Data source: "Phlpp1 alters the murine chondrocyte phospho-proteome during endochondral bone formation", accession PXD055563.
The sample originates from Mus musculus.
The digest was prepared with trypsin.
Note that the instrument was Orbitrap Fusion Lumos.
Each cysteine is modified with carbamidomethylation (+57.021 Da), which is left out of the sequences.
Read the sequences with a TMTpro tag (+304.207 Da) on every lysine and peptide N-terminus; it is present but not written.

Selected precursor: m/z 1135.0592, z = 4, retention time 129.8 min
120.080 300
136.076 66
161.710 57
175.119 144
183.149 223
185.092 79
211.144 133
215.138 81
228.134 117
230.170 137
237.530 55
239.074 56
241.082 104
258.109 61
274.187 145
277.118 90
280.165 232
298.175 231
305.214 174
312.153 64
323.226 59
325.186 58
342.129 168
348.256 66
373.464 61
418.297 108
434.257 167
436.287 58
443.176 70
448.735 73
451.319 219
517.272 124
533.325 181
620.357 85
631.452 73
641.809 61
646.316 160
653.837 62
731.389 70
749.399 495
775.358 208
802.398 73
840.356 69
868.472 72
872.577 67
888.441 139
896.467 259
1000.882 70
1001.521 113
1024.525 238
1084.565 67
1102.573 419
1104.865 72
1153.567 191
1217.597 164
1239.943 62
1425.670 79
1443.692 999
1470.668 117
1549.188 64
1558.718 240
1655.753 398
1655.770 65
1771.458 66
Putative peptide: EVSEFQEEGMNAINLPLSPISFELDPEDTLLEENEVR (confident, 99%)
Matched intensity: 78%
Bonds covered: 20 of 36
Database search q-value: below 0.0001
Protein's organism: Mus musculus
Neutral mass: 4536.208 Da
Residues whose order the peaks leave open: E8-M10, N11-A12, I13-L24, P26-E27, N34-E35
Matched peaks:
120.080 → immonium F
175.119 → y1
183.149 → internal-LP-CO
185.092 → internal-SP
211.144 → internal-LP
215.138 → internal-TL
228.134 → internal-IN
258.109 → internal-QE
274.187 → y2
277.118 → internal-EF
280.165 → internal-PLS-H2O
298.175 → internal-PLS
305.214 → intact tag
325.186 → internal-NLP
342.129 → internal-DPE
434.257 → b1
443.176 → internal-PEDT
517.272 → y4
533.325 → b2
620.357 → b3
646.316 → y5
731.389 → b4-H2O
749.399 → b4
775.358 → y6
868.472 → a5
888.441 → y7
896.467 → b5
1001.521 → y8
1024.525 → b6
1084.565 → y9-H2O
1102.573 → y9
1153.567 → b7
1217.597 → y10
1443.692 → y12
1470.668 → b10
1558.718 → y13
1655.753 → b12